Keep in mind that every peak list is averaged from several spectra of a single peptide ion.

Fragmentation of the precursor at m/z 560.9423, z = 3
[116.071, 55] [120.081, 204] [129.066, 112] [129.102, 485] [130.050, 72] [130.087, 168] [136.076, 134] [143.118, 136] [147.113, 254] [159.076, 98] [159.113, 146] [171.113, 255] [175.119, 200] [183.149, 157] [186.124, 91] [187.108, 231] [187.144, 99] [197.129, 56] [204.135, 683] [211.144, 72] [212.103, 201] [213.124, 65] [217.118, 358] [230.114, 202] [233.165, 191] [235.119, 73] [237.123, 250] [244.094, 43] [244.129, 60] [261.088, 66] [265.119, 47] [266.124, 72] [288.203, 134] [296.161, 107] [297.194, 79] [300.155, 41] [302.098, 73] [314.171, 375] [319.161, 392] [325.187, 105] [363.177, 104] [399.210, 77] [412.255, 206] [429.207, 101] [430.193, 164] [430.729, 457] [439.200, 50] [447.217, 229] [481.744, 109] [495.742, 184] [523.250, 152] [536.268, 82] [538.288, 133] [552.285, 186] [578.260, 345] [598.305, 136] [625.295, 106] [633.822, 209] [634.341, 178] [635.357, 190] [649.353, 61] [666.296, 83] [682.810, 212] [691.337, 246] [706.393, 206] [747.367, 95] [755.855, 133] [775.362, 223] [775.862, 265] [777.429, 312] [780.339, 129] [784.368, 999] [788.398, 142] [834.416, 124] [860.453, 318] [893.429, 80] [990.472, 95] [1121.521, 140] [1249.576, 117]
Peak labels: y1+ +K 147.113, y2+ +G 204.135, y3+ +N(deam) 319.161, y4+ +Q 447.217, y5+ +M 578.260, y7+ +PL 788.398, y10++ +HRN 598.305, y11++ +A 633.822, y13++ +ED 755.855, y14++ +G 784.368, y14+++ 523.250, b2+ +IG 171.113, b3+ +E 300.155, b8+ 893.429, b9+ +P 990.472, b9++ 495.742, b10++ +L 552.285, y1-H2O+ 129.102, y1-NH3+ 130.087, y2-H2O+ 186.124, y2-NH3+ 187.108, y4-H2O+ 429.207, y4-NH3+ 430.193, y14-H2O++ 775.362, y14-NH3++ 775.862, a2+ 143.118, internal PL-CO 183.149, internal PL 211.144, internal NP 212.103, internal QN(deam) 244.094, internal GED 302.098, internal NPL 325.187
Candidate sequences:
* IGEDAHRNPLMQN(deam)GK (prob. 99%)
Molecular formula: C69H113N23O24S
Share of listed intensity explained: 50%
Backbone bonds with an ion: 12 of 14

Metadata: Species: Escherichia coli. Peptides were fragmented with HCD.